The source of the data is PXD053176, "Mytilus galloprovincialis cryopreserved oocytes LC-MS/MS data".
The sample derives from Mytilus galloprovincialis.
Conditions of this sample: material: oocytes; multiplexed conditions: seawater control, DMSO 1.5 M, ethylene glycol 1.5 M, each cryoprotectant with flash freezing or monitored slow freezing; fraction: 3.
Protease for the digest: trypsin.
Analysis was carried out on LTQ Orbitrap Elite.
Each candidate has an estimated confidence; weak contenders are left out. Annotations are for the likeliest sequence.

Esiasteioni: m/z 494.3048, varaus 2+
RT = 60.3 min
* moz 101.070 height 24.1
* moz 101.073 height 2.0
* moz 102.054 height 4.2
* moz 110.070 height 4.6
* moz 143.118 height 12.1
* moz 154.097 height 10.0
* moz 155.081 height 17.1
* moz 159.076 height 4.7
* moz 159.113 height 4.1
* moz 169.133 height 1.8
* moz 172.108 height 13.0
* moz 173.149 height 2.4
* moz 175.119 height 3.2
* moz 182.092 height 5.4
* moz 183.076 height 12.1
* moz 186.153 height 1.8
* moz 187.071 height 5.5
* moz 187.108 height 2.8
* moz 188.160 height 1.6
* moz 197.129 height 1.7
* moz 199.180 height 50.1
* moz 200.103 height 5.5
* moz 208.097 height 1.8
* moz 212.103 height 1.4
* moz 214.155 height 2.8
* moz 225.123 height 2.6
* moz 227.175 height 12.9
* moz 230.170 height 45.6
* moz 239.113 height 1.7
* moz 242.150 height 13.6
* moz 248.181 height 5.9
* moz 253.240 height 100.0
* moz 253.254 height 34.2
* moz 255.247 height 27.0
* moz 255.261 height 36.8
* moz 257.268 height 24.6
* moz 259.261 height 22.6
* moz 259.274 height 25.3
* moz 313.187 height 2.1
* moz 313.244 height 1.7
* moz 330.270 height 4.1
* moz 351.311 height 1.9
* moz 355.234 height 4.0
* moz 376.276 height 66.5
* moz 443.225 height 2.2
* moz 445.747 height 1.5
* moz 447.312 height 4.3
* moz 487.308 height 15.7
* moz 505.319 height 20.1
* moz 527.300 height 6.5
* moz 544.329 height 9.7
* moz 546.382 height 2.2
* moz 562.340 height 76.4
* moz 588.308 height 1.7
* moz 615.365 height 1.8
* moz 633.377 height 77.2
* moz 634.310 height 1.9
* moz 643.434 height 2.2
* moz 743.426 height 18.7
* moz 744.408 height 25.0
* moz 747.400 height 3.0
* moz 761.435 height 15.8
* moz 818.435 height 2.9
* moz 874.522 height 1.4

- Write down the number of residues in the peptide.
  It has 7 residues.

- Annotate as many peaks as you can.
  y1 = 376.276, y2 = 505.319, y3 = 562.340, y4 = 633.377, y5 = 761.435, y6 = 874.522, b2 = 227.175, b3 = 355.234, y2-H2O = 487.308, y3-H2O = 544.329, y4-H2O = 615.365, y5-H2O = 743.426, y5-NH3 = 744.408, a2 = 199.180, int(GE-CO) = 159.076, int(QA-CO) = 172.108, int(GE) = 187.071, int(QA) = 200.103, int(LQ-CO) = 214.155, int(LQ) = 242.150, int(LQA) = 313.187, Q immonium = 101.070, E immonium = 102.054, cleaved tag = 230.170

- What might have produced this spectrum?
  LLQAGEK[TMT6plex] [confident]

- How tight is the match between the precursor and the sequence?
  The error is -1.3 ppm relative to the theoretical m/z of 494.3054.

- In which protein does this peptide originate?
  Annexin (MGAL_10B077544, A0A8B6CAA6), residues 346 to 352.